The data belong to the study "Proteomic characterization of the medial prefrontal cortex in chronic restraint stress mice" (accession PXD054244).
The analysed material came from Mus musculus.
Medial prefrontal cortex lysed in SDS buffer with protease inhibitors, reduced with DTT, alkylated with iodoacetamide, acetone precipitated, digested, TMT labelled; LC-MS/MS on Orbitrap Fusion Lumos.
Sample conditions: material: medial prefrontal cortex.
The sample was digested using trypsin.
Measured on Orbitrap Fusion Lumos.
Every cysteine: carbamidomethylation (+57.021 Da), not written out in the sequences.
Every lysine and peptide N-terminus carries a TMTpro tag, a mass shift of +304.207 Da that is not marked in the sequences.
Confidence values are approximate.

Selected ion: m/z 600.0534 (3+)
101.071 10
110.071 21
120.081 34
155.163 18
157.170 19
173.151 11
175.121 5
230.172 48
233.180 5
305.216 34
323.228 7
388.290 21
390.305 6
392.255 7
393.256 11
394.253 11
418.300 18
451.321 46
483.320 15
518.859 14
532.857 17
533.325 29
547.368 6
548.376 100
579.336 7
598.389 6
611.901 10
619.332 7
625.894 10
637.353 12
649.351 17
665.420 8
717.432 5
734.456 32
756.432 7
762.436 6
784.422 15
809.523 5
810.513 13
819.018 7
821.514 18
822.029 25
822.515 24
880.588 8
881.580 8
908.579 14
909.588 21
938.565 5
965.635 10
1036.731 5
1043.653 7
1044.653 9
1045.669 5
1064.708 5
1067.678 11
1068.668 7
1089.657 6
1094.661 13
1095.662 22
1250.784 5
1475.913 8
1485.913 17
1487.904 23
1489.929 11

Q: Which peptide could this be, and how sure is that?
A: LDKVWPK
Confidence: firm
Next best: none

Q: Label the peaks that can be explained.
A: 305.216 whole tag | 390.305 a1 | 418.300 b1 | 451.321 y1 | 483.320 b3 2+ | 532.857 b4 2+ | 533.325 b2 | 548.376 y2 | 625.894 b5 2+ | 665.420 b6-H2O 2+ | 717.432 y3-NH3 | 734.456 y3 | 965.635 b3 | 1064.708 b4 | 1250.784 b5